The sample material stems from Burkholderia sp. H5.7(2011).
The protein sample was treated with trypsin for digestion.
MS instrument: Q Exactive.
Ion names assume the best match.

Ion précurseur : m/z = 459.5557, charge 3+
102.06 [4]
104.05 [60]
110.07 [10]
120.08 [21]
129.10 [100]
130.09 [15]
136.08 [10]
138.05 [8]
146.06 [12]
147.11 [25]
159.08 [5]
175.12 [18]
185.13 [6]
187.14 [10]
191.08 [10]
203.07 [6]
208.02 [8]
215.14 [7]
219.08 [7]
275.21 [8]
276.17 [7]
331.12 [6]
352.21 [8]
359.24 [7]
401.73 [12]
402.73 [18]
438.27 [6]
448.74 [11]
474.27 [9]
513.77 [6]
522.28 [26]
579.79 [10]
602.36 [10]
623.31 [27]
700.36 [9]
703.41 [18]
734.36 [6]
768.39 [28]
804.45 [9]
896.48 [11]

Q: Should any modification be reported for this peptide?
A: No, none to report.

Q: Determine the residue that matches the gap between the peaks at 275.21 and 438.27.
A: The separation is 163.06, consistent with tyrosine (Y) at residue mass 163.06.

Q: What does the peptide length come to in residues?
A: Residue count: 11.

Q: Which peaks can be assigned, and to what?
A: 102.06: imm. E | 104.05: imm. M | 120.08: imm. F | 129.10: y1-H2O | 130.09: y1-NH3 | 136.08: imm. Y | 147.11: y1 | 191.08: a2 | 203.07: SD internal | 219.08: b2 | 275.21: y2 | 276.17: FK internal | 331.12: SNE internal | 438.27: y3 | 448.74: y7++ | 513.77: y8-NH3++ | 522.28: y8++ | 579.79: y9++ | 623.31: y10++ | 768.39: y6 | 896.48: y7

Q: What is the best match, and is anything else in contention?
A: MSDFKSNEYKK [very strong, 99%]